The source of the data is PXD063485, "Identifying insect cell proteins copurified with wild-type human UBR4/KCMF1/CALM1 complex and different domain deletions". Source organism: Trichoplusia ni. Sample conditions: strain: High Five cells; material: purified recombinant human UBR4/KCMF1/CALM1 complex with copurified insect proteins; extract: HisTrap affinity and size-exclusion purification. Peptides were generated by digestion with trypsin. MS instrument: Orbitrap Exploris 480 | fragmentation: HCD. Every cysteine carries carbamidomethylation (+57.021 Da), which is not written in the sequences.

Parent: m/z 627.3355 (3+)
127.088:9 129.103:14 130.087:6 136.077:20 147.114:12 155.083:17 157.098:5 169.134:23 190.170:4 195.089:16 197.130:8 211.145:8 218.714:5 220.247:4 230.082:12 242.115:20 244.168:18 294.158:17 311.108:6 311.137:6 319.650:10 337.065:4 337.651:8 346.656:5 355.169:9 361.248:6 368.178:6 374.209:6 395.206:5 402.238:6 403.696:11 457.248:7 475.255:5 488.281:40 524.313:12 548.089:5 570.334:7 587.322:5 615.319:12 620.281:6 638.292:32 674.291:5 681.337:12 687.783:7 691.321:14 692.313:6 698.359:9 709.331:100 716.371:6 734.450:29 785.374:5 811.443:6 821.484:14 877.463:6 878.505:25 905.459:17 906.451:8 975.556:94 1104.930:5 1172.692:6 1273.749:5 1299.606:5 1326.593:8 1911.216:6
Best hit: GHVTQDAPVPGSPLYTIK
How sure: 0.99
Elemental formula: C85H134N22O26
Calculated monoisotopic mass: 1878.9840 Da
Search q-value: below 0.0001
Protein: 116 kDa U5 small nuclear ribonucleoprotein component (LOC113494621, A0A7E5VKK1)
Residues: 873-890
Precursor neutral mass: 1878.985 Da
Peak labels:
internal PG-CO 127.088
y1-H2O 129.103
y1-NH3 130.087
imm. Y 136.077
y1 147.114
internal PG 155.083
internal PV-CO 169.134
b2 195.089
internal PV 197.130
internal PL 211.145
internal PGS 242.115
b3 294.158
b6-NH3²⁺ 311.137
b6²⁺ 319.650
b7-NH3²⁺ 346.656
b7²⁺ 355.169
y3 361.248
internal PLY 374.209
b4 395.206
y7-H2O²⁺ 402.238
b8²⁺ 403.696
internal PLYT 475.255
y9²⁺ 488.281
y4 524.313
internal PGSPLY 615.319
b6-H2O 620.281
b6 638.292
a7 681.337
b7-H2O 691.321
b7 709.331
y6 734.450
y7 821.484
a9 877.463
y8 878.505
b9 905.459
y9 975.556